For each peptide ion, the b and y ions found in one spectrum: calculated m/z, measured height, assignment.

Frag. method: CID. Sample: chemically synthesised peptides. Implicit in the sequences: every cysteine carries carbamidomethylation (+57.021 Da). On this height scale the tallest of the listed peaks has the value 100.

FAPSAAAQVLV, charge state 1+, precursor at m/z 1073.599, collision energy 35
956.520  100 "b10"
843.436  81 "b9"
855.493  32 "y9"
744.367  13 "b8"
616.309  4 "b7"
545.272  2 "b6"
926.531  1 "y10"

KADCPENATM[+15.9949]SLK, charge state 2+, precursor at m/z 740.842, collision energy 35
1006.487  100 "y9"
1166.518  67 "y10"
315.166  42 "b3"
701.292  33 "b6"
475.197  25 "b4"
780.392  25 "y7"
1281.545  25 "y11"
1334.572  25 "b12"
1352.582  25 "y12"
347.229  17 "y3"
583.763  17 "y10++"
595.312  17 "y5"
666.349  17 "y6"
494.264  8 "y4"
886.372  8 "b8"
987.420  8 "b9"

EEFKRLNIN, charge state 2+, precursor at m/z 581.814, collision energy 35
452.772  100 "y7++"
515.788  56 "b8++"
517.293  44 "y8++"
629.373  32 "y5"
757.468  24 "y6"
904.536  16 "y7"
534.256  12 "b4"
803.441  12 "b6"
917.484  12 "b7"
246.145  8 "y2"
259.092  8 "b2"
379.238  8 "y6++"
473.272  8 "y4"
690.357  8 "b5"
360.188  4 "y3"
459.246  4 "b7++"

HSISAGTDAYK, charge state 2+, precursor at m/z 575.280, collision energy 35
925.463  100 "y9"
812.378  61 "y8"
1012.495  57 "y10"
225.098  39 "b2"
381.213  36 "y3"
769.348  32 "b8"
1003.448  29 "b10"
725.346  25 "y7"
654.309  21 "y6"
840.385  18 "b9"
496.240  14 "y4"
553.273  14 "b6"
338.182  11 "b3"
425.214  11 "b4"
310.176  7 "y2"
420.696  4 "b9++"

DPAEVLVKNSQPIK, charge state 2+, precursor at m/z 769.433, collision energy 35
711.919  100 "y13++"
814.478  17 "y7"
1026.631  15 "y9"
913.547  13 "y8"
686.383  12 "y6"
724.388  12 "b7"
625.319  10 "b6"
357.250  8 "y3"
512.235  8 "b5"
1125.699  8 "y10"
1181.616  7 "b11"
413.167  6 "b4"
663.393  5 "y12++"
627.874  3 "y11++"
696.380  3 "b13++"
563.353  2 "y10++"
572.340  2 "y5"
639.838  2 "b12++"
1053.557  2 "b10"
1254.742  2 "y11"
1391.753  2 "b13"
513.819  1 "y9++"
591.312  1 "b11++"

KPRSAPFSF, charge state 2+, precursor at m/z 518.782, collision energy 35
436.243  100 "b8++"
392.727  29 "b7++"
784.446  29 "b7"
540.325  20 "b5"
497.239  19 "y4"
253.118  16 "y2"
908.462  15 "y8"
811.410  6 "y7"
166.086  5 "y1"
454.735  5 "y8++"
871.478  5 "b8"
226.155  4 "b2"
235.148  4 "b4++"
382.256  3 "b3"
469.288  3 "b4"
637.378  3 "b6"
319.193  2 "b6++"
400.187  2 "y3"
406.208  1 "y7++"

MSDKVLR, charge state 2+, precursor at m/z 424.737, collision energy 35
359.216  100 "y6++"
717.425  67 "y6"
630.393  63 "y5"
387.271  60 "y3"
515.366  56 "y4"
315.700  47 "y5++"
175.119  33 "y1"
288.203  33 "y2"
561.270  19 "b5"
258.187  16 "y4++"
674.354  16 "b6"
219.080  14 "b2"
334.107  14 "b3"
462.202  7 "b4"
281.139  5 "b5++"

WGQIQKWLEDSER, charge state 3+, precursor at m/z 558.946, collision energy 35
506.221  100 "y4"
635.263  92 "y5"
744.876  59 "y12++"
652.336  56 "y10++"
531.764  41 "y8++"
716.365  36 "y11++"
748.347  35 "y6"
595.794  30 "y9++"
372.167  16 "b3"
391.194  16 "y3"
464.245  15 "b7++"
613.309  15 "b5"
520.787  13 "b8++"
485.251  11 "b4"
642.822  11 "b10++"
374.677  10 "y6++"
585.309  10 "b9++"
741.404  9 "b6"
244.108  8 "b2"
750.859  8 "b12++"
467.717  7 "y7++"
686.338  7 "b11++"
318.135  6 "y5++"
927.484  6 "b7"
934.427  5 "y7"
175.119  4 "y1"
304.162  3 "y2"
1040.568  3 "b8"
371.206  2 "b6++"
253.614  1 "y4++"